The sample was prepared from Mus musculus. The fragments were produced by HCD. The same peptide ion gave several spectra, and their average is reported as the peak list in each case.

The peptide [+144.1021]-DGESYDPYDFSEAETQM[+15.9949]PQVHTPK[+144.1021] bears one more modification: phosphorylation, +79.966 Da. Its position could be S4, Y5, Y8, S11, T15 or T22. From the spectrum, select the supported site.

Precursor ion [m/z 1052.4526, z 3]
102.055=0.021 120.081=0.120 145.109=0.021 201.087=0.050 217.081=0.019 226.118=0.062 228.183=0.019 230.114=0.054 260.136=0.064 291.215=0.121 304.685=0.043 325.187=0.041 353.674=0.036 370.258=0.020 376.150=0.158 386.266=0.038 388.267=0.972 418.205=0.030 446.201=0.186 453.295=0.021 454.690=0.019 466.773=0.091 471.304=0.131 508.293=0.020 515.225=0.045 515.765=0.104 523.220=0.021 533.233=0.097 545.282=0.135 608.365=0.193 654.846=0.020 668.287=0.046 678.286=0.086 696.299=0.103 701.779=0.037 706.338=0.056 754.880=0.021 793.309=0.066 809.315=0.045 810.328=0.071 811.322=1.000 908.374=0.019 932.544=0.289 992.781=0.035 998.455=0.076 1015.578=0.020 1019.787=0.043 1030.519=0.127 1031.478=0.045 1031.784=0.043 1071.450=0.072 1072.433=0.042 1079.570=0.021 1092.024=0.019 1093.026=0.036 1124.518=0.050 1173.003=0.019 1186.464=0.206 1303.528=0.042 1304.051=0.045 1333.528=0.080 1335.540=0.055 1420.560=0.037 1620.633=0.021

The modification is on T22: [+144.1021]-DGESYDPYDFSEAETQM[+15.9949]PQVHT[+79.9663]PK[+144.1021]. y7^2+ at 515.765, y4 at 706.338 and y7 at 1030.519: consistent with T22, not with T15. With the modification on T22 there is a fit to y7^2+ at 515.765, y4 at 706.338 and y7 at 1030.519; with it on S11 there is not. It is T22, and not Y8, that fits y7^2+ at 515.765, y7 at 1030.519 and b9 at 1186.464.

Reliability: very high, 99%
Assigned peaks:
811.322: b6
388.267: y2
932.544: y7-H3PO4
1186.464: b9
608.365: y4-H3PO4
446.201: b3
376.150: int(YDP)
471.304: y3-H3PO4
1030.519: y7
291.215: y1
120.081: Imm-F
515.765: y7^2+
696.299: b5
533.233: b4
466.773: y7-H3PO4^2+
678.286: b5-H2O
1333.528: b10
1071.450: b8
793.309: b6-H2O
260.136: b1
226.118: int(PQ)
706.338: y4
1335.540: b22-H3PO4^2+
230.114: int(TQ)
201.087: int(EA)
515.225: b4-H2O
304.685: y4-H3PO4^2+
1019.787: precursor-H3PO4^3+
325.187: int(PQV)
1420.560: b11
353.674: y4^2+
418.205: a3
102.055: Imm-E
145.109: cleaved tag
523.220: int(PYDF)
1620.633: b13
754.880: y12-H3PO4^2+
1079.570: y8-H3PO4
654.846: y10-H3PO4^2+
370.258: y2-H2O
1173.003: y18^2+
908.374: b7
217.081: int(ES)